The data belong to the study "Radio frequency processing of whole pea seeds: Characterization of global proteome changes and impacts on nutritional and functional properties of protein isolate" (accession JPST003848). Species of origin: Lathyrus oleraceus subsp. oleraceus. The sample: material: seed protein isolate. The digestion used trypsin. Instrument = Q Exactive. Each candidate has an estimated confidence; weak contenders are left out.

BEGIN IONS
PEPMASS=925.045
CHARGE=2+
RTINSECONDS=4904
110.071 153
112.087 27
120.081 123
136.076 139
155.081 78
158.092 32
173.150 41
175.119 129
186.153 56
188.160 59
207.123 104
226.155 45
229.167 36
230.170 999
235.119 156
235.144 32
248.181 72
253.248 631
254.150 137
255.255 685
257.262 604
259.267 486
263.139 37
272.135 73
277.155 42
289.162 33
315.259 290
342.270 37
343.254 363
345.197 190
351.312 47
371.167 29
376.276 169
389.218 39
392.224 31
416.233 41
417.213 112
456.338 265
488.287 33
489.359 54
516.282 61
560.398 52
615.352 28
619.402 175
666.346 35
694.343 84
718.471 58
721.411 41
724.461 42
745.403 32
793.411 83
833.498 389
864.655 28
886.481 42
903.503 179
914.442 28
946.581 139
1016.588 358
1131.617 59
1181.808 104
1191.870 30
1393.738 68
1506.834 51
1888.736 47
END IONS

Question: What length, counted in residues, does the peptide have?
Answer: Peptide length = 14 residues.

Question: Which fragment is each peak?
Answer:
ion	m/z
y1	175.119
y2	289.162
y8	903.503
y9	1016.588
y10	1131.617
y12	1393.738
y13	1506.834
b1	343.254
b2	456.338
b3	619.402
b4	718.471
b5	833.498
b6	946.581
y1-NH3	158.092
y2-NH3	272.135
y8-NH3	886.481
y13-NH3(2+)	745.403
a1	315.259
internal-PGV	254.150
internal-PGVY	417.213
internal-PGVYV	516.282
internal-PGVYVV	615.352
imm R-NH3	112.087
imm Y	136.076
intact tag	230.170

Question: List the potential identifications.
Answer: [TMT6plex]-ILYVDLPGVYVVNR, probability 0.99

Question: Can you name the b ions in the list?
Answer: b1, b2, b3, b4, b5 and b6.